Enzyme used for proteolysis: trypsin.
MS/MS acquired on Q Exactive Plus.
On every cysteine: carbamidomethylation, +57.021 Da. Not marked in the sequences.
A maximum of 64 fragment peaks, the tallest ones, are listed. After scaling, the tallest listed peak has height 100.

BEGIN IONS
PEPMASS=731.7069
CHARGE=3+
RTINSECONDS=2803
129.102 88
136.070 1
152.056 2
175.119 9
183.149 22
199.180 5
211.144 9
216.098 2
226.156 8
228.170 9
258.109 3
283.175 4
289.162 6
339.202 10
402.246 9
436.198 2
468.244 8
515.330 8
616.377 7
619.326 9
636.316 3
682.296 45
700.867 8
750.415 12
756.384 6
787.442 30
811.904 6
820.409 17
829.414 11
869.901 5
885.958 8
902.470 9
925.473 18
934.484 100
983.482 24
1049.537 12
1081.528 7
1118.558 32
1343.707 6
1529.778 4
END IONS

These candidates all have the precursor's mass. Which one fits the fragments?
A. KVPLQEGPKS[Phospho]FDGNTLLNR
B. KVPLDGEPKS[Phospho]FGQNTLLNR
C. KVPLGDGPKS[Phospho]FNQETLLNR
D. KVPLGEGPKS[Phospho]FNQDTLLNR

Choose A, KVPLQEGPKS[Phospho]FDGNTLLNR.

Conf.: 99%
Annotated peaks:
- y1, 175.119
- b2-NH3, 211.144
- internal NT, 216.098
- internal PK, 226.156
- b2, 228.170
- internal QE, 258.109
- internal GPK, 283.175
- y2, 289.162
- b6-H2O 2+, 339.202
- y3, 402.246
- internal PLQE, 468.244
- y4, 515.330
- y5, 616.377
- y13-H3PO4 2+, 700.867
- y7, 787.442
- y15-H3PO4 2+, 829.414
- y15-NH3 2+, 869.901
- y16-H3PO4 2+, 885.958
- y8, 902.470
- y17-H3PO4 2+, 934.484
- y17 2+, 983.482
- y9, 1049.537
- y10-H3PO4, 1118.558
- y12-H3PO4, 1343.707
- y14-H3PO4, 1529.778